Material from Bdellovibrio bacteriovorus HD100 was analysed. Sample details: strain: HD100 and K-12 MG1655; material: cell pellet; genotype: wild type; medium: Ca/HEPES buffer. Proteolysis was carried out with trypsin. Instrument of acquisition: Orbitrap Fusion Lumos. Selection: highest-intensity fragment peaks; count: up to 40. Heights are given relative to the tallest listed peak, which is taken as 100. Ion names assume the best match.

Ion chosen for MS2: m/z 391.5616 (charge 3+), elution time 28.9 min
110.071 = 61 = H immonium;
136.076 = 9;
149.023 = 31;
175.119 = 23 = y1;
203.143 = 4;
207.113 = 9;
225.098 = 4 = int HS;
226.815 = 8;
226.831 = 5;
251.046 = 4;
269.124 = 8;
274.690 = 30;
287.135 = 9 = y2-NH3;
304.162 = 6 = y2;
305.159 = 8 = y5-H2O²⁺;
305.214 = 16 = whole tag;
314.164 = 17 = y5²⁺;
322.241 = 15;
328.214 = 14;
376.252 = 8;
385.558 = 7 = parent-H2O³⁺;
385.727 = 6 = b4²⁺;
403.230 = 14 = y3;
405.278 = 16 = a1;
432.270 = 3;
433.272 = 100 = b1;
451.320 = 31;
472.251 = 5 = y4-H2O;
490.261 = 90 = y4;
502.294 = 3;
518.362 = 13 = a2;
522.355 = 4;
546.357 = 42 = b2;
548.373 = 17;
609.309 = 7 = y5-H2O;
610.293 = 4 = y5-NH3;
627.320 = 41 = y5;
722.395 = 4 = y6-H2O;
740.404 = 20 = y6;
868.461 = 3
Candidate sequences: {"(tmtpro)-QLHSVER": "99%"}
Modifications: a TMTpro tag on the N-terminus; Molecular formula: C44[13C]7H86N14[15N]2O15; Matched intensity: 72%; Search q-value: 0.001; From protein: Regulatory protein (phcB, Q6MIS7); Protein positions: 361-367; Precursor neutral mass: 1171.663 Da; Order not shown by the fragments: none